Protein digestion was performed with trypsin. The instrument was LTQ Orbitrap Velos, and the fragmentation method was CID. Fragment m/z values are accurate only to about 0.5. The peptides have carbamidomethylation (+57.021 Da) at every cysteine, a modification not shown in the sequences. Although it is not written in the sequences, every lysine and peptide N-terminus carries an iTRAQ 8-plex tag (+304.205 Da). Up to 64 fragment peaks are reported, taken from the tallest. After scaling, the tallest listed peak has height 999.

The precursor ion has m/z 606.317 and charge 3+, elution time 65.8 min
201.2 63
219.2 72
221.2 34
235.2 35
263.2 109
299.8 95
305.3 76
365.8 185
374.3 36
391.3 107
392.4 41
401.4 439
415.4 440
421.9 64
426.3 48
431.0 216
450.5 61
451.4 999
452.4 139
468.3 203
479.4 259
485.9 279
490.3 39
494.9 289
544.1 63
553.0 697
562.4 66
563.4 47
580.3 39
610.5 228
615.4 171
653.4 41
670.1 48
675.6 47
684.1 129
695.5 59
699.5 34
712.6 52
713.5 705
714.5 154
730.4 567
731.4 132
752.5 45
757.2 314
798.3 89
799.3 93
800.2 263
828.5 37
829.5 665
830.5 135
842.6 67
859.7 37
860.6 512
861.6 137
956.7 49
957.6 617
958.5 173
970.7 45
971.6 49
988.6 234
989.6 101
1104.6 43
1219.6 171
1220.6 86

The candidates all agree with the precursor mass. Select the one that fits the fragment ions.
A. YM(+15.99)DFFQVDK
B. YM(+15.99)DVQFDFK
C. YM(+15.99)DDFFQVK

B
Ion types: b and y; matched: 6 for A, 16 for B and 6 for C.

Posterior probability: 0.99
Ions assigned: 451.4 is y1, 299.8 is y2^2+, 713.5 is y3, 860.6 is y4, 431.0 is y4^2+, 988.6 is y5, 494.9 is y5^2+, 468.3 is b1, 615.4 is b2, 730.4 is b3, 365.8 is b3^2+, 829.5 is b4, 415.4 is b4^2+, 957.6 is b5, 479.4 is b5^2+, 1104.6 is b6, 553.0 is b6^2+, 1219.6 is b7, 610.5 is b7^2+, 684.1 is b8^2+, 695.5 is y3-18, 842.6 is y4-18, 421.9 is y4-18^2+, 970.7 is y5-18, 971.6 is y5-17, 485.9 is y5-18^2+, 452.4 is y1 13C, 714.5 is y3 13C, 731.4 is b3 13C, 830.5 is b4 13C, 861.6 is y4 13C, 958.5 is b5 13C, 989.6 is y5 13C, 1220.6 is b7 13C